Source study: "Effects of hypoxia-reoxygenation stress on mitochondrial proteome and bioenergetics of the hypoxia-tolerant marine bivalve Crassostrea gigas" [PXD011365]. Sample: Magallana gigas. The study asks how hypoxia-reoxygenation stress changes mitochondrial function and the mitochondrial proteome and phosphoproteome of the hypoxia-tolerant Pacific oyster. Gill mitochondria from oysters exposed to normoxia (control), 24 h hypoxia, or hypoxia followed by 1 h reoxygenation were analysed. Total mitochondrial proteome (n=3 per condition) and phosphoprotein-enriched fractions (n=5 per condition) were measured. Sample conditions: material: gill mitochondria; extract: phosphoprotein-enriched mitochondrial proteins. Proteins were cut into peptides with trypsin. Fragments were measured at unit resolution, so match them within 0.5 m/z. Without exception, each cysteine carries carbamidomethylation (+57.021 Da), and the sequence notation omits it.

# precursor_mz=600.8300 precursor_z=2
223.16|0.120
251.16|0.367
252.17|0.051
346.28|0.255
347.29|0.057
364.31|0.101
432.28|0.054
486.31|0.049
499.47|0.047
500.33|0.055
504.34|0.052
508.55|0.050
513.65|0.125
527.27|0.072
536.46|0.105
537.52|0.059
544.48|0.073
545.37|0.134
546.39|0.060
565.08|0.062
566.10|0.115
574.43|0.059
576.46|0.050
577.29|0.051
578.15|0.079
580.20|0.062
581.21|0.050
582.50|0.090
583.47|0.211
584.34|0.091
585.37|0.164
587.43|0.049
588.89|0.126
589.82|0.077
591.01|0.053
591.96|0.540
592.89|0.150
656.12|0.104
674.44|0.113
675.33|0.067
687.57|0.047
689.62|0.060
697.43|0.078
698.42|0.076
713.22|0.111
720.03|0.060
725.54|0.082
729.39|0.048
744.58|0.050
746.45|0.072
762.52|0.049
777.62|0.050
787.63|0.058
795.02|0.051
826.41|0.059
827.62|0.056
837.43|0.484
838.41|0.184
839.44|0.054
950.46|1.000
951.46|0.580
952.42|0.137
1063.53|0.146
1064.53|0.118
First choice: HLLYELWAR
Estimated probability: 99%
Formula: C58H85N15O13
Calculated monoisotopic mass: 1199.6451 Da
Precursor error: +0.3 ppm
Bonds covered: 6 of 8
Measured neutral mass: 1199.645 Da
Assignments:
223.16|0.120 [a2]
251.16|0.367 [b2]
252.17|0.051 [unassigned]
346.28|0.255 [b3-H2O]
347.29|0.057 [unassigned]
364.31|0.101 [b3]
432.28|0.054 [y3]
486.31|0.049 [unassigned]
499.47|0.047 [unassigned]
500.33|0.055 [unassigned]
504.34|0.052 [unassigned]
508.55|0.050 [unassigned]
513.65|0.125 [unassigned]
527.27|0.072 [b4]
536.46|0.105 [unassigned]
537.52|0.059 [unassigned]
544.48|0.073 [unassigned]
545.37|0.134 [y4]
546.39|0.060 [y4 isotope]
565.08|0.062 [unassigned]
566.10|0.115 [unassigned]
574.43|0.059 [unassigned]
576.46|0.050 [unassigned]
577.29|0.051 [unassigned]
578.15|0.079 [unassigned]
580.20|0.062 [unassigned]
581.21|0.050 [unassigned]
582.50|0.090 [unassigned]
583.47|0.211 [unassigned]
584.34|0.091 [unassigned]
585.37|0.164 [unassigned]
587.43|0.049 [unassigned]
588.89|0.126 [unassigned]
589.82|0.077 [unassigned]
591.01|0.053 [unassigned]
591.96|0.540 [precursor-H2O(2+)]
592.89|0.150 [unassigned]
656.12|0.104 [unassigned]
674.44|0.113 [y5]
675.33|0.067 [unassigned]
687.57|0.047 [unassigned]
689.62|0.060 [unassigned]
697.43|0.078 [unassigned]
698.42|0.076 [unassigned]
713.22|0.111 [unassigned]
720.03|0.060 [unassigned]
725.54|0.082 [unassigned]
729.39|0.048 [unassigned]
744.58|0.050 [unassigned]
746.45|0.072 [unassigned]
762.52|0.049 [unassigned]
777.62|0.050 [unassigned]
787.63|0.058 [unassigned]
795.02|0.051 [unassigned]
826.41|0.059 [unassigned]
827.62|0.056 [unassigned]
837.43|0.484 [y6]
838.41|0.184 [y6 isotope]
839.44|0.054 [unassigned]
950.46|1.000 [y7]
951.46|0.580 [y7 isotope]
952.42|0.137 [unassigned]
1063.53|0.146 [y8]
1064.53|0.118 [y8 isotope]